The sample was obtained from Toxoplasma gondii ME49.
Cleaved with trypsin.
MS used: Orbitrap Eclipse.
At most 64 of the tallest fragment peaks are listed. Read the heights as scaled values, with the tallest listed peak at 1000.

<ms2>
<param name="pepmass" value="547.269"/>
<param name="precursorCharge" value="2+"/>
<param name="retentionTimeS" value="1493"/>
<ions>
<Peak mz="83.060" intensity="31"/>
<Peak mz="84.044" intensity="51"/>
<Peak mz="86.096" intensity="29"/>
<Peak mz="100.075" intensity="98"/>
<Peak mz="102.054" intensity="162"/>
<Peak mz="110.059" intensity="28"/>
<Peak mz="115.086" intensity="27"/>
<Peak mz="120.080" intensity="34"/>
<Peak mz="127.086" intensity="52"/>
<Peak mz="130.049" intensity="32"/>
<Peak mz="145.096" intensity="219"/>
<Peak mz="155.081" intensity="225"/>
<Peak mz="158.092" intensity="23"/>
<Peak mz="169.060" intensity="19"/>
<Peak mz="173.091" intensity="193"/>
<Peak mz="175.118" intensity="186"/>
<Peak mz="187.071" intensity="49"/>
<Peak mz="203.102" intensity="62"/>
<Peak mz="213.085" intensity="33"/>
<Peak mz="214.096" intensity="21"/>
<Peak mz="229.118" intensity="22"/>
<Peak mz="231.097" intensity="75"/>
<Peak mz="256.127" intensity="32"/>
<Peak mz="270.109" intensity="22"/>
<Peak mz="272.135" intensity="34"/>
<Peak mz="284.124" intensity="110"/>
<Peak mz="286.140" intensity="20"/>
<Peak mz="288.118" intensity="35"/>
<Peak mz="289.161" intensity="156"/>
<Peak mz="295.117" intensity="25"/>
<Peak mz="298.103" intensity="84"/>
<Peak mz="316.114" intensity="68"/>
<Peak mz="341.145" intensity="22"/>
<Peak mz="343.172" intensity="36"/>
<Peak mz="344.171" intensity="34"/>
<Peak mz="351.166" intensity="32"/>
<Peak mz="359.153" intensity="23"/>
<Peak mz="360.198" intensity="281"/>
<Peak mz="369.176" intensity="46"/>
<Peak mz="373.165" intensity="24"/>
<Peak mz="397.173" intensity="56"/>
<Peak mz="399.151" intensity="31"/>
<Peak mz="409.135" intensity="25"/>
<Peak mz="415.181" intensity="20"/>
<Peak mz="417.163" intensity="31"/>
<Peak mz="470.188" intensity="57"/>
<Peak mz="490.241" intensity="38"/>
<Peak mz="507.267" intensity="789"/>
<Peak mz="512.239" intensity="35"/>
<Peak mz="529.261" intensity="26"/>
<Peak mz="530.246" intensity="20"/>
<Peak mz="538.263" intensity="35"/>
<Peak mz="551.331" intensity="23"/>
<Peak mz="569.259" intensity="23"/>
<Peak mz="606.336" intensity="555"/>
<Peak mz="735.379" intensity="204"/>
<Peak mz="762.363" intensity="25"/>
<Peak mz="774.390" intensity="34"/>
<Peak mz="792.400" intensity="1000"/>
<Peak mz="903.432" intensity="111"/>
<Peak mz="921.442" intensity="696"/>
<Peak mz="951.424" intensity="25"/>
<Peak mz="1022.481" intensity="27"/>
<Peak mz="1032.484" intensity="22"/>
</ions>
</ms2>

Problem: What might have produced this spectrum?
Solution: ATEGEVFAGGR [0.99]

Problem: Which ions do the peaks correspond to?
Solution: 175.118 is y(1), 289.161 is y(3), 360.198 is y(4), 507.267 is y(5), 606.336 is y(6), 735.379 is y(7), 792.400 is y(8), 921.442 is y(9), 1022.481 is y(10), 173.091 is b(2), 359.153 is b(4), 158.092 is y(1)-NH3, 272.135 is y(3)-NH3, 343.172 is y(4)-NH3, 490.241 is y(5)-NH3, 774.390 is y(8)-H2O, 903.432 is y(9)-H2O, 155.081 is b(2)-H2O, 284.124 is b(3)-H2O, 341.145 is b(4)-H2O, 470.188 is b(5)-H2O, 569.259 is b(6)-H2O, 145.096 is a(2), 538.263 is p-H2O++, 169.060 is int EG-H2O, 187.071 is int EG, 203.102 is int TE-CO, 213.085 is int TE-H2O, 229.118 is int EV, 231.097 is int TE, 270.109 is int TEG-H2O, 286.140 is int GEV, 288.118 is int TEG, 298.103 is int EGE-H2O, 316.114 is int EGE, 415.181 is int EGEV, 417.163 is int TEGE, 84.044 is Imm-E-H2O, 102.054 is Imm-E, 120.080 is Imm-F

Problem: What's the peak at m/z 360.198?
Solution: The ion at m/z 360.198 is y(4), corresponding to the last 4 residues (AGGR), charge 1+.

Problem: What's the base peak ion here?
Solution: That's y(8) at m/z 792.400, in other words the last 8 residues (GEVFAGGR), charge 1+.

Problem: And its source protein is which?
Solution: Transmembrane protein (TGME49_247440, S8ERT0), residues 79 to 89.